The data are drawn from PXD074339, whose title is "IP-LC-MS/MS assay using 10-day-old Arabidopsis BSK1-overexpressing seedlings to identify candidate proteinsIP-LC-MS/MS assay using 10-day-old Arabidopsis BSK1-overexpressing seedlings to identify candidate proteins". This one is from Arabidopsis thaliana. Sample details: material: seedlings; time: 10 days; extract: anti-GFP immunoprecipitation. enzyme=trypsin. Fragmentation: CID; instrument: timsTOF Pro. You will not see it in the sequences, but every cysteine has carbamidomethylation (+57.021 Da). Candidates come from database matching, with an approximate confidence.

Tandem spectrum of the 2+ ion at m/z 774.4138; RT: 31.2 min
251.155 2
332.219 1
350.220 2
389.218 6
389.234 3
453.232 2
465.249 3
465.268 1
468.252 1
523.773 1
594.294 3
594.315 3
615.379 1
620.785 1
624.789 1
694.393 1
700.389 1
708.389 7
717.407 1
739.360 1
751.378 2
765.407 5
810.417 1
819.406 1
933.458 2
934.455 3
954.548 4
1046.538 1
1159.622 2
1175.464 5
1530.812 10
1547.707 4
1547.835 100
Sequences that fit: {"HLVDEPQNLIKQN": 0.99}
Molecular formula: C67H110N20O22; Precursor mass error: +1.7 ppm; Explained intensity: 76%
What each peak is:
251.155 2 b2
332.219 1 unknown
350.220 2 b3
389.218 6 y3
389.234 3 unknown
453.232 2 unknown
465.249 3 b4
465.268 1 unknown
468.252 1 unknown
523.773 1 b9 2+
594.294 3 b5
594.315 3 unknown
615.379 1 y5
620.785 1 unknown
624.789 1 unknown
694.393 1 unknown
700.389 1 unknown
708.389 7 b12 2+
717.407 1 unknown
739.360 1 unknown
751.378 2 unknown
765.407 5 precursor-H2O 2+
810.417 1 unknown
819.406 1 b7
933.458 2 b8
934.455 3 unknown
954.548 4 y8
1046.538 1 b9
1159.622 2 b10
1175.464 5 unknown
1530.812 10 unknown
1547.707 4 unknown
1547.835 100 precursor